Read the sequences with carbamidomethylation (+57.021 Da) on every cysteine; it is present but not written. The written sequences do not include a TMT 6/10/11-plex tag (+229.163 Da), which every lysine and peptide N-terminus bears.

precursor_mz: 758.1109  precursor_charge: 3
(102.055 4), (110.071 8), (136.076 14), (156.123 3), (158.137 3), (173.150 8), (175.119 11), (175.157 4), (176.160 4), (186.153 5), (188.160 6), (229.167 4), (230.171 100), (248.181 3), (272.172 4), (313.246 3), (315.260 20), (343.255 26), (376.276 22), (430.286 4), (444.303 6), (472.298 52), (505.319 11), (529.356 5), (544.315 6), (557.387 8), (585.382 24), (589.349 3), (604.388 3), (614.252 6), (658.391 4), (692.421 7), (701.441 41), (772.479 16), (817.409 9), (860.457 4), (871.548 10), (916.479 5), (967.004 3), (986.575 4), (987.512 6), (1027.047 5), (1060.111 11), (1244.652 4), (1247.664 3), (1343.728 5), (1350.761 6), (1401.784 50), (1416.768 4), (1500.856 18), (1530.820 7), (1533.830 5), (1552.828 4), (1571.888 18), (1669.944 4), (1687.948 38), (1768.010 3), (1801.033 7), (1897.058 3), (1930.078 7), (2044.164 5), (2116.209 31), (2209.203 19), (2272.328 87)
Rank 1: IEIPSCKDVAPVEK
Probability correct: 0.99
Error: -0.4 ppm
Protein: Structural maintenance of chromosomes flexible hinge domain-containing protein 1 (SMCHD1, A6NHR9)
Peak annotations: whole tag 230.171; parent+ 2272.328; b2+ 472.298; b8+ 1401.784; y4+ 701.441; y11+ 1687.948; b1+ 343.255; b3+ 585.382; y1+ 376.276; a1+ 315.260; b10+ 1571.888; b9+ 1500.856; y5+ 772.479; y2+ 505.319; y6+ 871.548; internal PSCKD 817.409; a3+ 557.387; y13+ 1930.078; y12+ 1801.033; a2+ 444.303; internal PSCKDV 916.479; y11-H2O+ 1669.944; y7+ 986.575; imm. E 102.055; b13+ 1897.058; b12+ 1768.010; y3+ 604.388

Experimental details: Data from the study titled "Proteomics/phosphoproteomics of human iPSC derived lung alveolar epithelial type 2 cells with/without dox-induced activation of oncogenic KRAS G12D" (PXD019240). Organism of origin: Homo sapiens. Proteolytic enzyme: trypsin. Acquisition instrument: Q Exactive HF-X. Fragments with a clear isotope pattern were recalculated as singly charged ions.